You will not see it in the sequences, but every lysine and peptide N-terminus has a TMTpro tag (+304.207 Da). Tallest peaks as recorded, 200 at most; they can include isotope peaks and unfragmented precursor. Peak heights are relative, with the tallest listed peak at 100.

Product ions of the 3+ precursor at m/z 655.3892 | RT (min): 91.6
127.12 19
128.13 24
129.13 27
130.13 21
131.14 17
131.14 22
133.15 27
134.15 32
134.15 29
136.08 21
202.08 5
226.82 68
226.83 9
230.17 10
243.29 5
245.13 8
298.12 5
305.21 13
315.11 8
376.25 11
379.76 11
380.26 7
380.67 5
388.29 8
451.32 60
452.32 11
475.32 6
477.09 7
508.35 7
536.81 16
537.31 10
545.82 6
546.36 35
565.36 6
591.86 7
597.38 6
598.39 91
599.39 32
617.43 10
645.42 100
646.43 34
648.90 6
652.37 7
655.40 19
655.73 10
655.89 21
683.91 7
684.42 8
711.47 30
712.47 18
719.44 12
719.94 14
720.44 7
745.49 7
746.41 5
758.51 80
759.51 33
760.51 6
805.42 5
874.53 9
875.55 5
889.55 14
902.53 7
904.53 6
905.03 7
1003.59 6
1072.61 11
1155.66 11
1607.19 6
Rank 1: ALGVLMNSYIFK, 0.99
Mods: only the fixed ones
Molecular formula: C80[13C]14H152N16[15N]4O22S
Theoretical neutral mass: 1963.1462 Da
Error: -0.2 ppm
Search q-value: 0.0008
Protein: HemG protein (hemG, Q6MHT4)
Explained peaks:
mz,ion
127.12,reporter ion
128.13,reporter ion
129.13,reporter ion
130.13,reporter ion
131.14,reporter ion
131.14,reporter ion
133.15,reporter ion
134.15,reporter ion
134.15,reporter ion
136.08,imm Y
202.08,internal NS
245.13,internal LM
305.21,whole tag
376.25,b1
451.32,y1
452.32,y1 M+1
546.36,b3
598.39,y2
599.39,y2 M+1
617.43,a4
645.42,b4
646.43,b4 M+1
711.47,y3
712.47,y3 M+1
758.51,b5
759.51,b5 M+1
760.51,b5 M+2
874.53,y4
889.55,b6
1003.59,b7
1072.61,b8-H2O

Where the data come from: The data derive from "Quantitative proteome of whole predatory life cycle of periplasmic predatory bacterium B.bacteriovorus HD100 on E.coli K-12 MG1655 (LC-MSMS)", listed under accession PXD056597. Sample organism: Bdellovibrio bacteriovorus HD100. Recorded for this sample: strain: HD100 and K-12 MG1655; material: cell pellet; genotype: wild type; medium: Ca/HEPES buffer. Enzymatic digestion was performed using trypsin. Acquired on Orbitrap Fusion Lumos.